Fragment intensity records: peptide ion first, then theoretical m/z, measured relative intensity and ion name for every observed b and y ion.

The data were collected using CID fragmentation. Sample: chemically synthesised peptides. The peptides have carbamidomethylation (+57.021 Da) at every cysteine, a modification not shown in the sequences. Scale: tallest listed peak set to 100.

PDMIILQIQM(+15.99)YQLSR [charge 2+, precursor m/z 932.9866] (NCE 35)
peak 262.151 / 2 (y2+),
peak 344.127 / 6 (b3+),
peak 375.235 / 6 (y3+),
peak 457.212 / 9 (b4+),
peak 471.229 / 2 (y7++),
peak 503.294 / 8 (y4+),
peak 570.296 / 10 (b5+),
peak 591.800 / 1 (y9++),
peak 648.342 / 2 (y10++),
peak 666.357 / 12 (y5+),
peak 683.380 / 15 (b6+),
peak 811.438 / 19 (b7+),
peak 813.392 / 16 (y6+),
peak 826.947 / 7 (y13++),
peak 884.460 / 10 (y14++),
peak 924.522 / 100 (b8+),
peak 941.451 / 15 (y7+),
peak 1052.581 / 5 (b9+),
peak 1054.535 / 19 (y8+),
peak 1182.594 / 29 (y9+),
peak 1199.616 / 5 (b10+),
peak 1295.678 / 23 (y10+),
peak 1362.680 / 5 (b11+),
peak 1408.762 / 10 (y11+),
peak 1490.738 / 6 (b12+),
peak 1521.846 / 2 (y12+),
peak 1603.822 / 5 (b13+),
peak 1690.854 / 4 (b14+)

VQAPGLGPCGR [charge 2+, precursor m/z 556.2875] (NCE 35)
peak 175.119 / 1 (y1+),
peak 228.134 / 31 (b2+),
peak 232.140 / 1 (y2+),
peak 299.171 / 42 (b3+),
peak 330.168 / 1 (y6++),
peak 358.679 / 1 (y7++),
peak 396.224 / 1 (b4+),
peak 407.205 / 12 (y8++),
peak 442.724 / 50 (y9++),
peak 489.224 / 17 (y4+),
peak 506.753 / 5 (y10++),
peak 546.245 / 23 (y5+),
peak 566.330 / 8 (b6+),
peak 623.351 / 12 (b7+),
peak 659.329 / 2 (y6+),
peak 716.351 / 4 (y7+),
peak 720.404 / 1 (b8+),
peak 813.404 / 100 (y8+),
peak 880.435 / 2 (b9+),
peak 884.441 / 52 (y9+),
peak 937.456 / 1 (b10+),
peak 1012.499 / 1 (y10+)

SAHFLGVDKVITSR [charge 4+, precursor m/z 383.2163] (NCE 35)
peak 148.571 / 1 (b3++),
peak 159.076 / 1 (b2+),
peak 175.119 / 2 (y1+),
peak 182.103 / 1 (y3++),
peak 222.106 / 1 (b4++),
peak 235.154 / 1 (y6+++),
peak 238.645 / 5 (y4++),
peak 262.151 / 11 (y2+),
peak 273.496 / 1 (y7+++),
peak 278.648 / 22 (b5++),
peak 288.179 / 5 (y5++),
peak 296.135 / 4 (b3+),
peak 306.519 / 13 (y8+++),
peak 307.158 / 13 (b6++),
peak 319.171 / 7 (b9+++),
peak 325.526 / 12 (y9+++),
peak 352.194 / 11 (b10+++),
peak 352.227 / 11 (y6++),
peak 356.692 / 8 (b7++),
peak 363.199 / 47 (y3+),
peak 363.221 / 47 (y10+++),
peak 409.740 / 64 (y7++),
peak 412.243 / 3 (y11+++),
peak 414.206 / 2 (b8++),
peak 423.571 / 5 (b12+++),
peak 443.204 / 6 (b4+),
peak 452.582 / 3 (b13+++),
peak 457.930 / 26 (y12+++),
peak 459.274 / 40 (y8++),
peak 476.283 / 13 (y4+),
peak 478.253 / 24 (b9++),
peak 481.609 / 27 (y13+++),
peak 487.785 / 100 (y9++),
peak 527.788 / 15 (b10++),
peak 544.327 / 4 (y10++),
peak 556.288 / 8 (b5+),
peak 575.351 / 8 (y5+),
peak 584.330 / 10 (b11++),
peak 613.309 / 12 (b6+),
peak 617.861 / 1 (y11++),
peak 634.854 / 1 (b12++),
peak 703.446 / 1 (y6+),
peak 712.378 / 2 (b7+),
peak 827.405 / 2 (b8+),
peak 917.541 / 1 (y8+),
peak 955.500 / 1 (b9+),
peak 1054.568 / 1 (b10+)

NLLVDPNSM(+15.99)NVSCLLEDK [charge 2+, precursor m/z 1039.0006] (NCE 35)
peak 341.218 / 37 (b3+),
peak 391.182 / 7 (y3+),
peak 440.287 / 17 (b4+),
peak 504.266 / 13 (y4+),
peak 539.266 / 2 (y9++),
peak 555.314 / 17 (b5+),
peak 617.350 / 9 (y5+),
peak 652.366 / 1 (b6+),
peak 656.300 / 1 (y11++),
peak 761.847 / 38 (y13++),
peak 766.409 / 4 (b7+),
peak 777.381 / 14 (y6+),
peak 819.361 / 17 (y14++),
peak 853.441 / 3 (b8+),
peak 864.413 / 50 (y7+),
peak 868.895 / 19 (y15++),
peak 963.482 / 9 (y8+),
peak 1000.477 / 8 (b9+),
peak 1077.525 / 9 (y9+),
peak 1114.520 / 8 (b10+),
peak 1213.588 / 25 (b11+),
peak 1224.560 / 5 (y10+),
peak 1300.620 / 5 (b12+),
peak 1311.592 / 9 (y11+),
peak 1425.635 / 5 (y12+),
peak 1460.651 / 6 (b13+),
peak 1522.688 / 100 (y13+),
peak 1573.735 / 8 (b14+),
peak 1637.715 / 87 (y14+),
peak 1686.819 / 10 (b15+),
peak 1736.783 / 16 (y15+),
peak 1815.862 / 5 (b16+),
peak 1849.867 / 1 (y16+),
peak 1930.889 / 3 (b17+)

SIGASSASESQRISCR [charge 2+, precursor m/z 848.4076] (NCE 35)
peak 258.145 / 11 (b3+),
peak 329.182 / 9 (b4+),
peak 335.150 / 20 (y2+),
peak 416.214 / 7 (b5+),
peak 422.182 / 59 (y3+),
peak 503.246 / 10 (b6+),
peak 518.254 / 16 (y8++),
peak 535.266 / 80 (y4+),
peak 561.770 / 12 (y9++),
peak 574.283 / 9 (b7+),
peak 581.278 / 3 (b12++),
peak 597.288 / 35 (y10++),
peak 640.804 / 44 (y11++),
peak 661.315 / 10 (b8+),
peak 681.336 / 4 (b14++),
peak 684.320 / 66 (y12++),
peak 691.367 / 14 (y5+),
peak 719.839 / 25 (y13++),
peak 748.350 / 76 (y14++),
peak 790.358 / 20 (b9+),
peak 819.425 / 34 (y6+),
peak 877.390 / 5 (b10+),
peak 906.457 / 100 (y7+),
peak 1005.448 / 4 (b11+),
peak 1035.500 / 5 (y8+),
peak 1122.532 / 11 (y9+),
peak 1161.549 / 78 (b12+),
peak 1193.569 / 9 (y10+),
peak 1274.634 / 39 (b13+),
peak 1280.601 / 7 (y11+),
peak 1361.666 / 30 (b14+),
peak 1367.633 / 1 (y12+),
peak 1495.692 / 2 (y14+),
peak 1521.696 / 51 (b15+)

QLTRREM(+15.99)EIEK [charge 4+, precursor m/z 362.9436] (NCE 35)
peak 147.113 / 18 (y1+),
peak 195.123 / 3 (y3++),
peak 219.138 / 1 (b5+++),
peak 242.150 / 2 (b2+),
peak 250.153 / 1 (b4++),
peak 276.155 / 21 (y2+),
peak 311.164 / 1 (b7+++),
peak 317.492 / 1 (y7+++),
peak 328.204 / 2 (b5++),
peak 354.178 / 100 (b8+++),
peak 369.526 / 3 (y8+++),
peak 389.239 / 10 (y3+),
peak 391.873 / 3 (b9+++),
peak 392.725 / 2 (b6++),
peak 397.684 / 4 (y6++),
peak 403.208 / 15 (y9+++),
peak 440.903 / 14 (y10+++),
peak 466.243 / 4 (b7++),
peak 475.734 / 1 (y7++),
peak 499.299 / 1 (b4+),
peak 518.282 / 3 (y4+),
peak 530.764 / 4 (b8++),
peak 587.306 / 2 (b9++),
peak 665.317 / 1 (y5+),
peak 794.360 / 1 (y6+)

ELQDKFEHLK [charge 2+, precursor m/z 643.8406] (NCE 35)
peak 243.134 / 4 (b2+),
peak 260.197 / 17 (y2+),
peak 337.187 / 4 (y5++),
peak 371.193 / 3 (b3+),
peak 381.195 / 1 (b6++),
peak 397.256 / 20 (y3+),
peak 401.235 / 10 (y6++),
peak 445.716 / 2 (b7++),
peak 458.748 / 4 (y7++),
peak 486.219 / 9 (b4+),
peak 514.246 / 66 (b8++),
peak 522.777 / 16 (y8++),
peak 526.298 / 18 (y4+),
peak 570.788 / 73 (b9++),
peak 579.319 / 100 (y9++),
peak 614.314 / 11 (b5+),
peak 673.367 / 34 (y5+),
peak 761.383 / 6 (b6+),
peak 801.462 / 42 (y6+),
peak 890.425 / 19 (b7+),
peak 916.489 / 33 (y7+),
peak 1027.484 / 30 (b8+),
peak 1044.547 / 15 (y8+),
peak 1140.568 / 28 (b9+),
peak 1157.631 / 3 (y9+)

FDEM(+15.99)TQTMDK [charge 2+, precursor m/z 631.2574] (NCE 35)
peak 262.140 / 4 (y2+),
peak 263.103 / 7 (b2+),
peak 362.171 / 1 (y6++),
peak 392.145 / 5 (b3+),
peak 393.180 / 7 (y3+),
peak 494.228 / 16 (y4+),
peak 500.210 / 7 (y8++),
peak 539.181 / 6 (b4+),
peak 557.723 / 6 (y9++),
peak 622.286 / 100 (y5+),
peak 640.228 / 1 (b5+),
peak 723.334 / 15 (y6+),
peak 768.287 / 5 (b6+),
peak 869.335 / 4 (b7+),
peak 870.370 / 12 (y7+),
peak 999.412 / 12 (y8+),
peak 1000.375 / 5 (b8+),
peak 1114.439 / 4 (y9+),
peak 1115.402 / 6 (b9+)

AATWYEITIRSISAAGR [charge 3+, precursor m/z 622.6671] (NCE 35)
peak 175.119 / 1 (y1+),
peak 231.127 / 1 (y5++),
peak 232.140 / 1 (y2+),
peak 244.129 / 3 (b3+),
peak 303.178 / 2 (y3+),
peak 331.185 / 1 (y7++),
peak 374.215 / 7 (y4+),
peak 409.236 / 8 (y8++),
peak 430.208 / 4 (b4+),
peak 461.247 / 71 (y5+),
peak 465.778 / 10 (y9++),
peak 516.301 / 15 (y10++),
peak 572.844 / 14 (y11++),
peak 574.331 / 7 (y6+),
peak 593.272 / 14 (b5+),
peak 603.319 / 44 (b10++),
peak 646.835 / 14 (b11++),
peak 661.363 / 26 (y7+),
peak 703.377 / 12 (b12++),
peak 718.896 / 100 (y13++),
peak 722.314 / 3 (b6+),
peak 746.893 / 6 (b13++),
peak 782.412 / 1 (b14++),
peak 811.936 / 49 (y14++),
peak 817.464 / 5 (y8+),
peak 817.930 / 5 (b15++),
peak 835.398 / 4 (b7+),
peak 846.441 / 1 (b16++),
peak 862.460 / 33 (y15++),
peak 897.979 / 2 (y16++),
peak 930.548 / 1 (y9+),
peak 936.446 / 2 (b8+),
peak 1031.596 / 2 (y10+),
peak 1049.530 / 1 (b9+),
peak 1144.680 / 1 (y11+),
peak 1205.631 / 1 (b10+),
peak 1292.663 / 2 (b11+),
peak 1405.747 / 1 (b12+)

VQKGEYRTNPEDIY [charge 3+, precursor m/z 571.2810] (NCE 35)
peak 182.081 / 4 (y1+),
peak 207.129 / 1 (b4++),
peak 228.134 / 1 (b2+),
peak 295.165 / 1 (y2+),
peak 353.182 / 1 (b6++),
peak 356.229 / 1 (b3+),
peak 410.192 / 1 (y3+),
peak 413.251 / 1 (b4+),
peak 431.233 / 1 (b7++),
peak 481.756 / 1 (b8++),
peak 504.243 / 1 (y8++),
peak 538.778 / 1 (b9++),
peak 539.235 / 1 (y4+),
peak 542.293 / 1 (b5+),
peak 587.304 / 1 (b10++),
peak 636.288 / 1 (y5+),
peak 651.826 / 2 (b11++),
peak 678.807 / 1 (y11++),
peak 705.357 / 1 (b6+),
peak 709.339 / 13 (b12++),
peak 742.854 / 1 (y12++),
peak 750.330 / 1 (y6+),
peak 765.881 / 100 (b13++),
peak 806.884 / 1 (y13++),
peak 851.378 / 1 (y7+),
peak 962.505 / 1 (b8+),
peak 1076.548 / 1 (b9+),
peak 1170.543 / 1 (y9+)

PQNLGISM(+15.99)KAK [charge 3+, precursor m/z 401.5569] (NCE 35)
peak 147.113 / 5 (y1+),
peak 173.626 / 1 (y3++),
peak 218.150 / 7 (y2+),
peak 226.119 / 15 (b2+),
peak 247.144 / 4 (y4++),
peak 290.660 / 48 (y5++),
peak 340.162 / 21 (b3+),
peak 346.245 / 9 (y3+),
peak 347.202 / 19 (y6++),
peak 375.713 / 15 (y7++),
peak 432.255 / 5 (y8++),
peak 453.246 / 14 (b4+),
peak 489.276 / 30 (y9++),
peak 493.260 / 62 (b9++),
peak 493.280 / 62 (y4+),
peak 510.267 / 66 (b5+),
peak 528.779 / 20 (b10++),
peak 553.305 / 36 (y10++),
peak 580.312 / 100 (y5+),
peak 623.351 / 21 (b6+),
peak 693.396 / 10 (y6+),
peak 710.383 / 1 (b7+),
peak 750.418 / 8 (y7+),
peak 863.502 / 1 (y8+),
peak 985.514 / 1 (b9+)

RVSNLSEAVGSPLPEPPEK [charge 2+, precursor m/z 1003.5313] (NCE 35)
peak 343.209 / 3 (b3+),
peak 373.208 / 7 (y3+),
peak 457.252 / 1 (b4+),
peak 470.261 / 65 (y4+),
peak 478.762 / 1 (b9++),
peak 497.266 / 1 (y9++),
peak 507.272 / 1 (b10++),
peak 525.777 / 1 (y10++),
peak 550.788 / 1 (b11++),
peak 570.336 / 3 (b5+),
peak 599.304 / 1 (y5+),
peak 599.315 / 1 (b12++),
peak 655.857 / 1 (b13++),
peak 657.368 / 2 (b6+),
peak 675.351 / 2 (y13++),
peak 696.356 / 26 (y6+),
peak 704.383 / 1 (b14++),
peak 718.867 / 1 (y14++),
peak 775.409 / 1 (y15++),
peak 786.410 / 10 (b7+),
peak 809.440 / 2 (y7+),
peak 817.431 / 2 (b16++),
peak 832.430 / 1 (y16++),
peak 857.448 / 8 (b8+),
peak 865.957 / 1 (b17++),
peak 875.947 / 1 (y17++),
peak 906.493 / 20 (y8+),
peak 925.481 / 2 (y18++),
peak 930.479 / 7 (b18++),
peak 956.516 / 21 (b9+),
peak 993.525 / 5 (y9+),
peak 1013.537 / 4 (b10+),
peak 1050.547 / 17 (y10+),
peak 1100.569 / 18 (b11+),
peak 1149.615 / 5 (y11+),
peak 1197.622 / 2 (b12+),
peak 1220.652 / 6 (y12+),
peak 1310.706 / 60 (b13+),
peak 1349.695 / 2 (y13+),
peak 1407.759 / 2 (b14+),
peak 1436.727 / 3 (y14+),
peak 1536.802 / 100 (b15+),
peak 1549.811 / 1 (y15+),
peak 1633.854 / 2 (b16+),
peak 1663.854 / 1 (y16+),
peak 1730.907 / 1 (b17+),
peak 1750.886 / 1 (y17+),
peak 1849.954 / 1 (y18+),
peak 1859.950 / 1 (b18+)

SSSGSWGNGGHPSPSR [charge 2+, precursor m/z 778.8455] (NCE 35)
peak 262.103 / 1 (b3+),
peak 262.151 / 1 (y2+),
peak 359.204 / 12 (y3+),
peak 406.157 / 2 (b5+),
peak 446.236 / 6 (y4+),
peak 454.720 / 1 (y9++),
peak 507.705 / 1 (b11++),
peak 543.289 / 100 (y5+),
peak 556.231 / 1 (b12++),
peak 576.271 / 5 (y11++),
peak 592.236 / 1 (b6+),
peak 599.747 / 1 (b13++),
peak 648.274 / 8 (b14++),
peak 648.297 / 8 (y13++),
peak 649.258 / 3 (b7+),
peak 680.347 / 11 (y6+),
peak 735.329 / 11 (y15++),
peak 737.369 / 11 (y7+),
peak 763.301 / 9 (b8+),
peak 794.390 / 13 (y8+),
peak 877.344 / 3 (b10+),
peak 908.433 / 8 (y9+),
peak 965.455 / 35 (y10+),
peak 1014.402 / 50 (b11+),
peak 1111.455 / 3 (b12+),
peak 1151.534 / 12 (y11+),
peak 1198.487 / 11 (b13+),
peak 1238.566 / 3 (y12+),
peak 1295.540 / 1 (b14+),
peak 1295.588 / 1 (y13+),
peak 1382.572 / 2 (b15+),
peak 1382.620 / 2 (y14+)

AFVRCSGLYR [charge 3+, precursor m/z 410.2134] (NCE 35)
peak 169.595 / 1 (y2++),
peak 175.119 / 1 (y1+),
peak 219.113 / 14 (b2+),
peak 226.137 / 1 (y3++),
peak 237.645 / 1 (b4++),
peak 254.648 / 1 (y4++),
peak 298.164 / 1 (y5++),
peak 318.181 / 3 (b3+),
peak 338.182 / 6 (y2+),
peak 361.176 / 4 (b6++),
peak 378.179 / 1 (y6++),
peak 389.687 / 2 (b7++),
peak 446.229 / 3 (b8++),
peak 451.266 / 4 (y3+),
peak 456.229 / 13 (y7++),
peak 474.282 / 1 (b4+),
peak 505.764 / 100 (y8++),
peak 508.288 / 5 (y4+),
peak 527.761 / 1 (b9++),
peak 579.298 / 10 (y9++),
peak 595.320 / 1 (y5+),
peak 634.313 / 1 (b5+),
peak 721.345 / 1 (b6+),
peak 755.350 / 1 (y6+),
peak 778.366 / 1 (b7+),
peak 891.451 / 1 (b8+)